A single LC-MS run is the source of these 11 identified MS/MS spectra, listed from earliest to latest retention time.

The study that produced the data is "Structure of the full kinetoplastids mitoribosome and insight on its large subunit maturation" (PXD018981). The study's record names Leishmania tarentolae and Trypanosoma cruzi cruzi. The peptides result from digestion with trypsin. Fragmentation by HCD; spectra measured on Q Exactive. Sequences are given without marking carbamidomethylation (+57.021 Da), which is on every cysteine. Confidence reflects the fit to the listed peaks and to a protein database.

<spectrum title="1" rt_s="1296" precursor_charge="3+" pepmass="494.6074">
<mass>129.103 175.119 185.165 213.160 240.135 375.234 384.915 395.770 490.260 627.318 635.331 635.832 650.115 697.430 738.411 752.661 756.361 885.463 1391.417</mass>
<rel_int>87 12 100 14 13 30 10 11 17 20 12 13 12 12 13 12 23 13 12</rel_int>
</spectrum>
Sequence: LVKEQKEHDSLR (99%)
Modified residues: none | Explained intensity: 56% | Backbone bonds with an ion: 6 of 11 | From protein: Uncharacterized protein (LtaPh_3510000, A0A640KYG1)
Interpreted peaks:
175.12,y(1)
185.17,a(2)
213.16,b(2)
375.23,y(3)
490.26,y(4)
627.32,y(5)
635.33,y(10) 2+
635.83,y(10) 2+ isotope
756.36,y(6)

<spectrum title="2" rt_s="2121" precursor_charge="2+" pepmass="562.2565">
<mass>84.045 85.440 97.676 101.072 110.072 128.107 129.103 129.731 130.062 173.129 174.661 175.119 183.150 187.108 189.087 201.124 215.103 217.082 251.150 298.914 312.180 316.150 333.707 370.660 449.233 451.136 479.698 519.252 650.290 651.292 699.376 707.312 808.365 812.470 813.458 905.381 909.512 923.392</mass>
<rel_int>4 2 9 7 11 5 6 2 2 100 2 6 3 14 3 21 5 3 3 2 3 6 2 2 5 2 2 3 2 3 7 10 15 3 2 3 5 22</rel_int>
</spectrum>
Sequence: TVDTGMERNT (99%)
Modified residues: none | Explained intensity: 67% | Backbone bonds with an ion: 5 of 9 | From protein: LIM zinc-binding domain-containing protein (LtaPh_1911800, A0A640KE94)
Interpreted peaks:
84.05,imm(E-H2O)
173.13,a(2)
187.11,internal-VD-CO
201.12,b(2)
215.10,internal-VD
217.08,y(2)-NH3
316.15,b(3)
519.25,y(4)
650.29,y(5)
707.31,y(6)
808.37,y(7)
905.38,y(8)-H2O
923.39,y(8)

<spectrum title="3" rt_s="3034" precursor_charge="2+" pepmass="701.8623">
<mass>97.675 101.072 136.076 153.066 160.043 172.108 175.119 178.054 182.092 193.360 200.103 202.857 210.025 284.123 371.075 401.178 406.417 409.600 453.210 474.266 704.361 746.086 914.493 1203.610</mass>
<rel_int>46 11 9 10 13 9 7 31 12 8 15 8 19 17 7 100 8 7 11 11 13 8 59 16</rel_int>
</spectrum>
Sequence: QATSTPITEPTTR (90%)
Modified residues: none | Explained intensity: 37% | Backbone bonds with an ion: 5 of 12 | From protein: J domain-containing protein (LtaPh_3651100, A0A640L1D4)
Interpreted peaks:
101.07,a(1)
172.11,a(2)
175.12,y(1)
182.09,b(2)-H2O
200.10,b(2)
284.12,b(3)-NH3
474.27,y(4)
704.36,y(6)
914.49,y(8)
1203.61,y(11)

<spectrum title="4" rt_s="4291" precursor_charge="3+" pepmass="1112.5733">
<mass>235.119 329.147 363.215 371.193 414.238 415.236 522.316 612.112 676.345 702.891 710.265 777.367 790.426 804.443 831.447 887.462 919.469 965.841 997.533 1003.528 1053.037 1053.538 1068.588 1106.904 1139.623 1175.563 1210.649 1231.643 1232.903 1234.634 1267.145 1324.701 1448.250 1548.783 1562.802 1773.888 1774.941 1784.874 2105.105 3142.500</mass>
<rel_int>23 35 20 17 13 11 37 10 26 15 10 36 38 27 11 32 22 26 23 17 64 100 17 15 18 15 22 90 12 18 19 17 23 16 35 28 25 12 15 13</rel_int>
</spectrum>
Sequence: AAADLPHKDQALPPHPQSHNAAASTSSLPHLR (90%)
Modified residues: none | Explained intensity: 68% | Backbone bonds with an ion: 13 of 31 | From protein: tRNA/rRNA methyltransferase SpoU type domain-containing protein (LtaPh_2418100, A0A640KIY7)
Interpreted peaks:
235.12,internal-PH
329.15,b(4)
363.22,internal-PHK
371.19,internal-AADL
522.32,y(4)
676.35,b(7)
804.44,b(8)
887.46,y(17) 2+
919.47,b(9)
997.53,y(9)
1053.04,y(20) 2+
1053.54,y(20) 2+ isotope
1068.59,y(10)
1106.90,precursor-NH3 3+
1139.62,y(11)
1210.65,y(12)
1231.64,b(12)
1324.70,y(13)
1548.78,y(15)
1562.80,b(15)
1773.89,y(17)
2105.11,y(20)

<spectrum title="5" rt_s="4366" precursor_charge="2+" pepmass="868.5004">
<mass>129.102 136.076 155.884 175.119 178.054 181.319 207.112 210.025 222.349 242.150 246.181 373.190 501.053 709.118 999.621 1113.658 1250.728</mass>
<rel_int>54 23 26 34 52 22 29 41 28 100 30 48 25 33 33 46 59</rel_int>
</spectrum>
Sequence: AAVMLHNAVVKNELVK (90%)
Modified residues: none | Explained intensity: 54% | Backbone bonds with an ion: 6 of 15 | From protein: Uncharacterized protein (LtaPh_1809400, A0A640KDN8)
Interpreted peaks:
129.10,y(1)-H2O
242.15,b(3)
246.18,y(2)
373.19,b(4)
999.62,y(9)
1113.66,y(10)
1250.73,y(11)

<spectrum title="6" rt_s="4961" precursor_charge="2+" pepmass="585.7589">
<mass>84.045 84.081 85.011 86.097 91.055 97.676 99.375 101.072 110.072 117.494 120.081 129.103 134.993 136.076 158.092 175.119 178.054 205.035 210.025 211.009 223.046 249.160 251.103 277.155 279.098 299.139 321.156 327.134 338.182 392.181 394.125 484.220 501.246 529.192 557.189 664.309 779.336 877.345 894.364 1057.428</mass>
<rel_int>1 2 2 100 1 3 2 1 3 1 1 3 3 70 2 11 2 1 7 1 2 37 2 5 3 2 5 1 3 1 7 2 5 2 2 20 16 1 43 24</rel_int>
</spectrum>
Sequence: IYDDYYYR (99%)
Modified residues: none | Explained intensity: 90% | Backbone bonds with an ion: 7 of 7 | From protein: Enoyl-CoA hydratase/isomerase domain-containing protein (LtaPh_3633800, A0A640KUU3)
Interpreted peaks:
86.10,imm(L/I)
136.08,imm(Y)
158.09,y(1)-NH3
175.12,y(1)
249.16,a(2)
251.10,internal-YD-CO
277.16,b(2)
279.10,internal-YD
299.14,internal-YY-CO
321.16,y(2)-NH3
327.13,internal-YY
338.18,y(2)
392.18,b(3)
394.13,internal-YDD
484.22,y(3)-NH3
501.25,y(3)
557.19,internal-YDDY
664.31,y(4)
779.34,y(5)
877.35,y(6)-NH3
894.36,y(6)
1057.43,y(7)

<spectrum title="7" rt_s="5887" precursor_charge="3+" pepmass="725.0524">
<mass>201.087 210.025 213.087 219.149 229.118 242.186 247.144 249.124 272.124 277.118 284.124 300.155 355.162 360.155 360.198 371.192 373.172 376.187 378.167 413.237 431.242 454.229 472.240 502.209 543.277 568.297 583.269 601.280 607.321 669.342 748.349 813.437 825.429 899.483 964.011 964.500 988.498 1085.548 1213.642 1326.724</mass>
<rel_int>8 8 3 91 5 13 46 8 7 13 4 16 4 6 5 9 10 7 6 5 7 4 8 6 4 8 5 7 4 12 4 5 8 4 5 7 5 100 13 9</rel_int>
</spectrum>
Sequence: VFETAAEVLKPYGVTHAGQR (99%)
Modified residues: none | Explained intensity: 89% | Backbone bonds with an ion: 13 of 19 | From protein: Uncharacterized protein (LtaPh_1612200, A0A640KCQ4)
Interpreted peaks:
201.09,internal-AE
219.15,a(2)
229.12,internal-EV
242.19,internal-LK
247.14,b(2)
249.12,internal-FE-CO
272.12,internal-AAE
277.12,internal-FE
300.16,internal-AEV
360.16,internal-FET-H2O
360.20,y(3)
371.19,internal-AAEV
373.17,internal-ETAA
376.19,b(3)
378.17,internal-FET
413.24,internal-AEVL
431.24,y(4)
543.28,y(10) 2+
568.30,y(5)
607.32,y(11) 2+
669.34,y(6)
748.35,b(7)
813.44,y(15) 2+
825.43,y(8)
899.48,y(17) 2+
964.01,y(18) 2+
988.50,y(9)
1085.55,y(10)
1213.64,y(11)
1326.72,y(12)

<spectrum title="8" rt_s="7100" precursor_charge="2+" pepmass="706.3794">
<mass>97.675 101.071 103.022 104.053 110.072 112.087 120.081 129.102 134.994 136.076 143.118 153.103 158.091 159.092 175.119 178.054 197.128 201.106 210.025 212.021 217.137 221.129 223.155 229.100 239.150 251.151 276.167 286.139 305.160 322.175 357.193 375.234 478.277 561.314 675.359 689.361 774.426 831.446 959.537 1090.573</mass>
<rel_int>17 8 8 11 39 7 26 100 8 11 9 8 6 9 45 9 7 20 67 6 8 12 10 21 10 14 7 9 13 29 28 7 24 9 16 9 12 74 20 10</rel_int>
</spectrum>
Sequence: (-17.03)-QLPMKGVNWVTR (99%)
Modified residues: cyclisation to pyroglutamate on the N-terminus | Explained intensity: 40% | Backbone bonds with an ion: 9 of 11 | From protein: Treble clef zinc finger domain-containing protein (LtaPh_1803400, A0A640KEX0)
Interpreted peaks:
101.07,imm(Q)
104.05,imm(M)
112.09,imm(R-NH3)
158.09,y(1)-NH3
159.09,imm(W)
175.12,y(1)
197.13,a(2)
276.17,y(2)
322.18,b(3)
357.19,internal-PMK
375.23,y(3)
561.31,y(4)
675.36,y(5)
774.43,y(6)
831.45,y(7)
959.54,y(8)
1090.57,y(9)

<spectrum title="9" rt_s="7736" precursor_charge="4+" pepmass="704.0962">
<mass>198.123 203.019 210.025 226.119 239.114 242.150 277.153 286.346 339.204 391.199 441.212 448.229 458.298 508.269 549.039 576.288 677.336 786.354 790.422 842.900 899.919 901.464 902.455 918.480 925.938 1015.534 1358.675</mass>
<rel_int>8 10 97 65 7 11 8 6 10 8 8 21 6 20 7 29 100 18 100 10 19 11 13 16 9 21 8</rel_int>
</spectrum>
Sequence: TTTHKWSHWDQYLNPQITQSWR (90%)
Modified residues: none | Explained intensity: 74% | Backbone bonds with an ion: 9 of 21 | From protein: Large ribosomal subunit protein uL15/eL18 domain-containing protein (LtaPh_1600200, A0A640KE63)
Interpreted peaks:
198.12,internal-PQ-CO
226.12,internal-PQ
239.11,internal-TH
242.15,internal-QI
277.15,internal-YL
339.20,internal-PQI
391.20,internal-YLN
441.21,b(4)
448.23,y(3)
508.27,y(8) 2+
576.29,y(4)
677.34,y(5)
786.35,b(12) 2+
790.42,y(6)
842.90,b(13) 2+
899.92,b(14) 2+
918.48,y(7)
1015.53,y(8)

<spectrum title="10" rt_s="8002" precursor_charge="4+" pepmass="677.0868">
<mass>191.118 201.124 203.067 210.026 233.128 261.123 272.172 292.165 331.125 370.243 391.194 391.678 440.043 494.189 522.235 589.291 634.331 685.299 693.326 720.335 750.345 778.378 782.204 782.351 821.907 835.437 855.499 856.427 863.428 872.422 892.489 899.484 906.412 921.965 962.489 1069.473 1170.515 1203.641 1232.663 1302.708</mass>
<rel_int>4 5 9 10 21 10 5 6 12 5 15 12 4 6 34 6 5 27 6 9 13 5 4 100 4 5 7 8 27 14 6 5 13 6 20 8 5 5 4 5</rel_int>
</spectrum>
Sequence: SDQYKAGLVTSFEREIVPYMSER (99%)
Modified residues: none | Explained intensity: 78% | Backbone bonds with an ion: 14 of 22 | From protein: Quinone oxidoreductase-like protein (LtaPh_2311500, A0A640KGB7)
Interpreted peaks:
201.12,internal-VT
203.07,b(2)
233.13,internal-PY-CO
261.12,internal-PY
292.17,internal-YK
331.13,b(3)
370.24,internal-KAGL
391.19,y(3)
391.68,y(6) 2+
494.19,b(4)
522.24,y(4)
685.30,y(5)
693.33,b(6)
750.35,b(7)
778.38,y(12) 2+
782.35,y(6)
821.91,y(13) 2+
835.44,a(8)
856.43,b(15) 2+
863.43,b(8)
872.42,y(14) 2+
921.97,y(15) 2+
962.49,b(9)

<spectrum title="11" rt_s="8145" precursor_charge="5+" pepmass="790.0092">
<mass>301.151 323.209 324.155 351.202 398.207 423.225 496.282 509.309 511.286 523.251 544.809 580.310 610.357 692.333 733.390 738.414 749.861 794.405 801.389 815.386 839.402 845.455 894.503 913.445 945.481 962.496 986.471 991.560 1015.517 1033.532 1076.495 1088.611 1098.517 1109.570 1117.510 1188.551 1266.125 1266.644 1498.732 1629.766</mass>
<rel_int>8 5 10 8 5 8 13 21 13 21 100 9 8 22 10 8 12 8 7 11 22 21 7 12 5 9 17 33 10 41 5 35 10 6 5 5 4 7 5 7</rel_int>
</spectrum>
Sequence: AAASPLPEGPAAPPEVYMPFHPFVGMPVPPGVQTPPAPK (90%)
Modified residues: none | Explained intensity: 66% | Backbone bonds with an ion: 13 of 38 | From protein: Dnaj-like protein (LtaPh_3011400, A0A640KMY6)
Interpreted peaks:
301.15,b(4)
324.16,internal-PPE
351.20,internal-VPPG
398.21,b(5)
423.23,internal-PPEV
496.28,y(10) 2+
509.31,y(5)
511.29,b(6)
523.25,internal-PEGPAA
544.81,y(11) 2+
580.31,internal-PPGVQT
610.36,y(6)
738.41,y(7)
794.41,b(9)
894.50,y(9)
962.50,b(11)
991.56,y(10)
1015.52,b(12)-H2O
1033.53,b(12)
1088.61,y(11)
1266.13,b(25) 2+